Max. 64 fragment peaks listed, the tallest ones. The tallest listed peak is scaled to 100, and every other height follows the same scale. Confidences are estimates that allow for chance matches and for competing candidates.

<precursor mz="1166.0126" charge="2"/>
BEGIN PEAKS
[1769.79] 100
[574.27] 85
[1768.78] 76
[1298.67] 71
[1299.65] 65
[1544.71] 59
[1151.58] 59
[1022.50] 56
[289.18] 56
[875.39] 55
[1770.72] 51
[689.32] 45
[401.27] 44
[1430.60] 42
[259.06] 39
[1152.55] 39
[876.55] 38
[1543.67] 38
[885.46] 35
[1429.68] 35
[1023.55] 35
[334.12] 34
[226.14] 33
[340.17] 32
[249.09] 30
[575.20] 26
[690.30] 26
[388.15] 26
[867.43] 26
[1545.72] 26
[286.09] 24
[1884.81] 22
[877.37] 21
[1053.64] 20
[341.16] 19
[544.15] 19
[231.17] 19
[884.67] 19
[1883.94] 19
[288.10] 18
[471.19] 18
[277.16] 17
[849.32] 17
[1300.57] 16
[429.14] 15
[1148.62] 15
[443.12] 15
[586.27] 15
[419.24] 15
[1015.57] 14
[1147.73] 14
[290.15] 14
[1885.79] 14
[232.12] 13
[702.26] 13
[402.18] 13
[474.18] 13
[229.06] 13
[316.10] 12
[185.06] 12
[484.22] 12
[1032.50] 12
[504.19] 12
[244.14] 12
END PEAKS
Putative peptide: EFGIDPQN(+0.98)MFEFWDWVGGR [50%]; EFGIDPQ(+0.98)NMFEFWDWVGGR [40%]
Protein's organism: Homo sapiens; Observed mass: 2330.011 Da
Assigned peaks (top candidate): 1769.79 is y14, 574.27 is y5, 1298.67 is y10, 1299.65 is y10 isotope, 1544.71 is y12, 1151.58 is y9, 1022.50 is y8, 289.18 is y3, 875.39 is y7, 1770.72 is y14 isotope, 689.32 is y6, 259.06 is b2-H2O, 1152.55 is y9 isotope, 876.55 is y7 isotope, 885.46 is y14^2 or b8-NH3, 1429.68 is y11, 1023.55 is y8 isotope, 334.12 is b3, 249.09 is a2, 575.20 is y5 isotope, 690.30 is y6 isotope, 388.15 is y4, 1545.72 is y12 isotope, 1884.81 is y15, 544.15 is b5-H2O, 277.16 is b2, 429.14 is b4-H2O, 419.24 is a4, 1885.79 is y15 isotope, 232.12 is y2, 316.10 is b3-H2O

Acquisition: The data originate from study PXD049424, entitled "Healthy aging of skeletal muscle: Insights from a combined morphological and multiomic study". This one is from Homo sapiens. Cryosections lysed in SDS buffer with sonication, reduced (TCEP), alkylated (IAA), S-Trap trypsin digestion; nano-LC C18 120 min gradient, DIA acquisition on Orbitrap with iRT standards; MaxQuant library-based LFQ. Sample details: material: skeletal muscle biopsy; clinical group: healthy (no neuromuscular disorder); extract: whole tissue protein lysate, tryptic digest. Proteolysis was carried out with trypsin. Fragmentation: HCD; instrument: Orbitrap Fusion Lumos. Low-resolution MS/MS; allow 0.5 m/z on fragment masses.